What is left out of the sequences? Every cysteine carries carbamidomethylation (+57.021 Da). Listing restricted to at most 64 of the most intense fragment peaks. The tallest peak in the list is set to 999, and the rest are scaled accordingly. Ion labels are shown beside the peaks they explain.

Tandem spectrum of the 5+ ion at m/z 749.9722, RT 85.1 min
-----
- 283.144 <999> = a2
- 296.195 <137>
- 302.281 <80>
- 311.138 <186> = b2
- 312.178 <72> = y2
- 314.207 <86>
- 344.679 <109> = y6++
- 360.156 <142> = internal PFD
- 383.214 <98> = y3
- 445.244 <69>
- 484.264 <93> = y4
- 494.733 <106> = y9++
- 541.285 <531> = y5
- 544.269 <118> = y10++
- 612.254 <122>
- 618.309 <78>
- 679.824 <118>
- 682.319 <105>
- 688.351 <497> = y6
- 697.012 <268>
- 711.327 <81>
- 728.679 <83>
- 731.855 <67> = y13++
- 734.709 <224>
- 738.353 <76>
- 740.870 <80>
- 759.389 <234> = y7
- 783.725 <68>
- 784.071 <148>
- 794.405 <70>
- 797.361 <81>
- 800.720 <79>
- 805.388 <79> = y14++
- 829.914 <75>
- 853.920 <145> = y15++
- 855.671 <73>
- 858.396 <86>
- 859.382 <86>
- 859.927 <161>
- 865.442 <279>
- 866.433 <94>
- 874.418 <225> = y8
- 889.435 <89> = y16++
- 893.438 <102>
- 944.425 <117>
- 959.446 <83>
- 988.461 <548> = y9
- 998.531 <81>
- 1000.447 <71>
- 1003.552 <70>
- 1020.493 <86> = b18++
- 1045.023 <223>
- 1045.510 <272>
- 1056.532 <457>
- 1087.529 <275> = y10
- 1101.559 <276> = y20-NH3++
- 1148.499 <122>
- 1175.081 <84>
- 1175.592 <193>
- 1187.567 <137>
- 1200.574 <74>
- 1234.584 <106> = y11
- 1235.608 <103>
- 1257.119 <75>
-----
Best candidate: FYPAETKNDKDFAEKLAAPFDLFVNDAFGTAHR
ID confidence: 0.90
Runners-up: none
Modifications: none | Formula: C173H249N43O51 | Monoisotopic mass: 3744.8213 Da | Precursor mass error: +0.9 ppm | Explained intensity: 50% | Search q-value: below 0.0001 | Species: Ectocarpus siliculosus | Residues the ladder does not order: F1-Y2, P3-A17, D21-L22, H32-R33

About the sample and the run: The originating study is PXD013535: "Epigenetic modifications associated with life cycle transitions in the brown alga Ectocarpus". The sample was sourced from Ectocarpus siliculosus. Sample conditions: strain: Ec32; material: histones from isolated nuclei; extract: acid-extracted histones, SDS-PAGE gel band, protease digest. Cleaved with trypsin. Peptides were fragmented with HCD and the spectra were recorded on Q Exactive HF-X.